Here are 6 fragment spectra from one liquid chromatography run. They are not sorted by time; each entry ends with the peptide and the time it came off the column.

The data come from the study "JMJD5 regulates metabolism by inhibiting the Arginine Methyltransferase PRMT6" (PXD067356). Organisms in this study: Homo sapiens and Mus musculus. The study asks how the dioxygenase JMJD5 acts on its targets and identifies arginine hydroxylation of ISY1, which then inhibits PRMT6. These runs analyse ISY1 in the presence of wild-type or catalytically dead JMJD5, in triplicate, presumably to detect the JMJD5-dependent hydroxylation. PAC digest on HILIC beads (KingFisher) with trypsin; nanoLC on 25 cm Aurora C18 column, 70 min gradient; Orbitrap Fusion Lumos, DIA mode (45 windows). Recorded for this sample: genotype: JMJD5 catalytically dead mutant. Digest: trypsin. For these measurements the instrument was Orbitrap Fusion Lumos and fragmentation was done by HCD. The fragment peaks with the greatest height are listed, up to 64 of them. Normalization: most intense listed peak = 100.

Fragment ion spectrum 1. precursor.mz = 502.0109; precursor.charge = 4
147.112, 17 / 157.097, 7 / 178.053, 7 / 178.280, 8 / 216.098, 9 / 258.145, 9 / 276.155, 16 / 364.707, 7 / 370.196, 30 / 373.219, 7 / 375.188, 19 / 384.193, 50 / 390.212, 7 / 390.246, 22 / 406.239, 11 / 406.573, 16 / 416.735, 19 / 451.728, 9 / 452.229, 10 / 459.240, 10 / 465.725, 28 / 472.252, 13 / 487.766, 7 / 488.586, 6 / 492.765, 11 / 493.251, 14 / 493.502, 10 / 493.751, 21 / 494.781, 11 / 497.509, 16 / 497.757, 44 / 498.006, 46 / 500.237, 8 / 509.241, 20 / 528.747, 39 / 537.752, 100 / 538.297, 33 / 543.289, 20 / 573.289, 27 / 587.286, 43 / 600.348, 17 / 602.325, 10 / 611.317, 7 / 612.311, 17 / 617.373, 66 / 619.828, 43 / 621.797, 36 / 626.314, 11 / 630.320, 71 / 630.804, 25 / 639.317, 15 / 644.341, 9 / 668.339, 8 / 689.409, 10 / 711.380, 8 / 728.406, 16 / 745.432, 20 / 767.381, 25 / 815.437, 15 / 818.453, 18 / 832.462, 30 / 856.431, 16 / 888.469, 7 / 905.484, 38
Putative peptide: RDSLASHYSGVSQNIRSK
Estimated probability: 99%
Next best: none
Assigned peaks: {"y1": 147.112, "int(GV)": 157.097, "int(SQ)": 216.098, "y6-NH3²⁺": 364.707, "y6²⁺": 373.219, "b7-H2O²⁺": 375.188, "b7²⁺": 384.193, "y3": 390.246, "y7²⁺": 416.735, "y12³⁺": 459.240, "b8²⁺": 465.725, "b4": 472.252, "y9²⁺": 494.781, "precursor-H2O⁴⁺": 497.509, "precursor-NH3⁴⁺": 497.757, "precursor-NH3⁴⁺ iso1": 498.006, "b9-H2O²⁺": 500.237, "b9²⁺": 509.241, "b10-H2O²⁺": 528.747, "b10²⁺": 537.752, "y10²⁺": 538.297, "b5": 543.289, "b11²⁺": 587.286, "y5-NH3": 600.348, "a6": 602.325, "y11-NH3²⁺": 611.317, "b6-H2O": 612.311, "y5": 617.373, "y11²⁺": 619.828, "b12-H2O²⁺": 621.797, "b6": 630.320, "b12²⁺": 630.804, "y6-NH3": 728.406, "y6": 745.432, "b7": 767.381, "y7-NH3": 815.437, "y7": 832.462}
Elution time: 23.3 minutes

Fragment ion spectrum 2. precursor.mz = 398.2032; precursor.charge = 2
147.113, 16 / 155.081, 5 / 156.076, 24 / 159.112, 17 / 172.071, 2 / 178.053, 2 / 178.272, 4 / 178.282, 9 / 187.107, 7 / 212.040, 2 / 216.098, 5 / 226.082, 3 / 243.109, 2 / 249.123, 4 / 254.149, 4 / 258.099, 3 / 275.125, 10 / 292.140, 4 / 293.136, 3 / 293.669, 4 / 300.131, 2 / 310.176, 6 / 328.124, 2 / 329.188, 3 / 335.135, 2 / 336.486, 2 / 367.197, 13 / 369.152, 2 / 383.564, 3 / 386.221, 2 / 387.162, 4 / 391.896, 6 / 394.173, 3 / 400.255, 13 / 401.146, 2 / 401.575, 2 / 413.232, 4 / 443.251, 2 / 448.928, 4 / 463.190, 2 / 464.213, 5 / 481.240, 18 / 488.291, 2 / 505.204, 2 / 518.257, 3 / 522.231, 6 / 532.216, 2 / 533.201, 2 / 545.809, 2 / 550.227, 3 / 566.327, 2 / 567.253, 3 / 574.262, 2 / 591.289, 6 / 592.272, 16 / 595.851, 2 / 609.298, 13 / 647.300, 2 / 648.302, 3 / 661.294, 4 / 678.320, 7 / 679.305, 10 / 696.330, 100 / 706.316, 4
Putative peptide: VSQNGYK
Estimated probability: 99%
Next best: none
Assigned peaks: {"y1": 147.113, "a2": 159.112, "int(NG)": 172.071, "b2": 187.107, "int(SQ)": 216.098, "int(QN)": 243.109, "int(QNG)": 300.131, "y2": 310.176, "int(NGY)": 335.135, "y3": 367.197, "int(SQNG)": 387.162, "int(QNGY)": 463.190, "y4-NH3": 464.213, "y4": 481.240, "y5-NH3": 592.272, "y5": 609.298, "y6-H2O": 678.320, "y6-NH3": 679.305, "y6": 696.330}
Elution time: 6.0 minutes

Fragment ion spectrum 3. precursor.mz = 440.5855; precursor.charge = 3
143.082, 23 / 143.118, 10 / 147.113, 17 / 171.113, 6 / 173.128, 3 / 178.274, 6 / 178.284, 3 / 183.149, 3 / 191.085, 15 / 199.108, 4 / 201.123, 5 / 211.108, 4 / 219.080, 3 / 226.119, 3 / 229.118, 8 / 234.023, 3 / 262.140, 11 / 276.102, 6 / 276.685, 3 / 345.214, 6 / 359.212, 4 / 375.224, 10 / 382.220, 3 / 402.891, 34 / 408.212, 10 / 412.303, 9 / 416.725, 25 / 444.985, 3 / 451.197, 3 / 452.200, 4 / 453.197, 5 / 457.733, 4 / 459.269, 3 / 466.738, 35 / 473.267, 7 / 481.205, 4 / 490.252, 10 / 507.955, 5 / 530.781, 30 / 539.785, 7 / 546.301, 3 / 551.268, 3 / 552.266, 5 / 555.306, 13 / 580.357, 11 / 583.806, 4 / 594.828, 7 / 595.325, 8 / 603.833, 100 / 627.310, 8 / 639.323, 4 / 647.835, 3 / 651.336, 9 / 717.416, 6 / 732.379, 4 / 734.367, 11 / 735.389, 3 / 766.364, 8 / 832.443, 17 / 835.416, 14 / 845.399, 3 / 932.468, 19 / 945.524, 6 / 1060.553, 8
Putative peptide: IPQRVVHDLDK
Estimated probability: 99%
Next best: none
Assigned peaks: {"y1": 147.113, "a2": 183.149, "y2": 262.140, "y3": 375.224, "int(PQR)": 382.220, "y10³⁺": 402.891, "b8²⁺": 473.267, "int(HDLD)": 481.205, "y4": 490.252, "y9-H2O²⁺": 546.301, "y9²⁺": 555.306, "int(PQRVV)": 580.357, "y10-H2O²⁺": 594.828, "y10-NH3²⁺": 595.325, "y10²⁺": 603.833, "y5": 627.310, "int(PQRVVH)": 717.416, "b8": 945.524}
Elution time: 22.3 minutes

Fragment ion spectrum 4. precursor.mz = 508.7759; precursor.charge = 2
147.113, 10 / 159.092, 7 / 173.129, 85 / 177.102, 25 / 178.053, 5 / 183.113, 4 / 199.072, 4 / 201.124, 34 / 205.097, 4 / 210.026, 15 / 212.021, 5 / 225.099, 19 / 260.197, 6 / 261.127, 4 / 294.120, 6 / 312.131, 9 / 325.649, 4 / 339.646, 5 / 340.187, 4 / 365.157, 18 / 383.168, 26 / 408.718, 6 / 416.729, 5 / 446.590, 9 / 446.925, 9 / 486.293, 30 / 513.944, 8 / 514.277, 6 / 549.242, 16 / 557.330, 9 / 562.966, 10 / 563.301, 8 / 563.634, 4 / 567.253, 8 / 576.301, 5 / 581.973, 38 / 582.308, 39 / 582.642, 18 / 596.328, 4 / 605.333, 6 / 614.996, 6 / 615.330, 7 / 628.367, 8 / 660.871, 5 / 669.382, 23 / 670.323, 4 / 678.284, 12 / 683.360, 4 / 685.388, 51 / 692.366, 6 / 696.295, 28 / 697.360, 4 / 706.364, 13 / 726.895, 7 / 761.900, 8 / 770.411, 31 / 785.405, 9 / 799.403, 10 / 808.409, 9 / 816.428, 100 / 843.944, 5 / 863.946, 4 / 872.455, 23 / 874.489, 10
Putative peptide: TVMGAAPELK
Estimated probability: 99%
Next best: none
Assigned peaks: {"y1": 147.113, "a2": 173.129, "b2-H2O": 183.113, "b2": 201.124, "y2": 260.197, "int(PEL)": 340.187, "y8²⁺": 408.718, "y4": 486.293, "y5": 557.330, "y6": 628.367, "y7": 685.388, "y8-NH3": 799.403, "y8": 816.428}
Further peaks fit a co-eluting peptide: SHSAPSEVGFSDARHVTVRNAWK [z=5] - b2 225.099, b3 312.131, b4 383.168, b6 567.253, b7 696.295, y7 874.489
Elution time: 28.4 minutes

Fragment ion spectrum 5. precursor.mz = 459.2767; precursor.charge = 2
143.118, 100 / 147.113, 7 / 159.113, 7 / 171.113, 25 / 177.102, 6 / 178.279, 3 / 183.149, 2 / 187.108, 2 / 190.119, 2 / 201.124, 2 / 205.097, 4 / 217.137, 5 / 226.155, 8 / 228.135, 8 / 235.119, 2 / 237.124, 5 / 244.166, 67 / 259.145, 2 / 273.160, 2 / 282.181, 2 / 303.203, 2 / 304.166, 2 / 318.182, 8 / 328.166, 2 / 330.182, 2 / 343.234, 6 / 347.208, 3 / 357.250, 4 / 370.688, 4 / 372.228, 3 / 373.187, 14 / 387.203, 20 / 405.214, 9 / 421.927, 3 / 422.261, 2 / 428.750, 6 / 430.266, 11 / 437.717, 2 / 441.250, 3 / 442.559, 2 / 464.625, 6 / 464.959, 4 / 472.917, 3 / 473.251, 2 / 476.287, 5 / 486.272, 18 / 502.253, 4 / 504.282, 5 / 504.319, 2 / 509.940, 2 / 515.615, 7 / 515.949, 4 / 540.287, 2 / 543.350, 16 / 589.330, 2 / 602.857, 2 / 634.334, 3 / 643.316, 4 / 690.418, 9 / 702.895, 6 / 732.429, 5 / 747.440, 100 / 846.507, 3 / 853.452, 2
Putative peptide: AVGFLSVPK
Estimated probability: 99%
Next best: none
Assigned peaks: {"a2": 143.118, "y1": 147.113, "int(SV-CO)": 159.113, "b2": 171.113, "int(GF-CO)": 177.102, "int(SV)": 187.108, "int(LS)": 201.124, "int(GF)": 205.097, "y2-H2O": 226.155, "b3": 228.135, "y2": 244.166, "int(VGF)": 304.166, "int(GFL)": 318.182, "y3": 343.234, "int(GFLS)": 405.214, "y4": 430.266, "y5": 543.350, "y6": 690.418, "y7": 747.440, "y8": 846.507}
Elution time: 36.0 minutes

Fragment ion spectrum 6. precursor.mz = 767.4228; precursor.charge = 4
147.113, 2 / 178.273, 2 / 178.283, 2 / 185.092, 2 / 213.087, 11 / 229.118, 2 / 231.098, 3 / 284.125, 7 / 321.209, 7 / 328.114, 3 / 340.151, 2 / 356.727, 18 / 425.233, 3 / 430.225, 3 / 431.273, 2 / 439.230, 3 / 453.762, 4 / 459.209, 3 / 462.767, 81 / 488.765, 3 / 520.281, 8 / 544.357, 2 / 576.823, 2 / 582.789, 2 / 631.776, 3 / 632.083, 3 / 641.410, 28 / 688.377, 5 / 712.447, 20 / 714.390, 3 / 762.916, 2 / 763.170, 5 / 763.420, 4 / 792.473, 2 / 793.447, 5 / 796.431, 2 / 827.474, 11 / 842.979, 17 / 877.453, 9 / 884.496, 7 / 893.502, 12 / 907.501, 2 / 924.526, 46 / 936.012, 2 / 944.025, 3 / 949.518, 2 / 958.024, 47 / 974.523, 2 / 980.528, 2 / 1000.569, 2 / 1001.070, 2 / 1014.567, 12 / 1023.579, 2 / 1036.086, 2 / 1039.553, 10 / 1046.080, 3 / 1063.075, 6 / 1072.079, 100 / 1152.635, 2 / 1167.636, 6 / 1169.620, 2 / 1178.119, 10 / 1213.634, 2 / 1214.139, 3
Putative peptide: QRQLTSYVGSVRPLVTELDPDAPIRQK
Estimated probability: 98%
Next best: none
Assigned peaks: {"y1": 147.113, "int(DP-CO)": 185.092, "int(DP)": 213.087, "int(LD)": 229.118, "int(TE)": 231.098, "int(PDA)": 284.125, "y5²⁺": 321.209, "int(DPD)": 328.114, "y6²⁺": 356.727, "b7-H2O²⁺": 430.225, "y3": 431.273, "b7²⁺": 439.230, "y8-H2O²⁺": 453.762, "int(TELD)": 459.209, "y8²⁺": 462.767, "b8²⁺": 488.765, "y9²⁺": 520.281, "y4": 544.357, "y10²⁺": 576.823, "y5": 641.410, "b12²⁺": 688.377, "y6": 712.447, "b6": 714.390, "precursor-H2O⁴⁺": 762.916, "precursor-NH3⁴⁺": 763.170, "precursor-NH3⁴⁺ iso1": 763.420, "b14²⁺": 793.447, "y7": 827.474, "b15²⁺": 842.979, "b7": 877.453, "b16-H2O²⁺": 884.496, "b16²⁺": 893.502, "y8-NH3": 907.501, "y8": 924.526, "b17-NH3²⁺": 949.518, "b17²⁺": 958.024, "b18²⁺": 1014.567, "y9": 1039.553, "y19²⁺": 1046.080, "b19-H2O²⁺": 1063.075, "b19²⁺": 1072.079, "y10": 1152.635, "b21²⁺": 1178.119, "b22²⁺": 1213.634, "b22²⁺ iso1": 1214.139}
Elution time: 40.4 minutes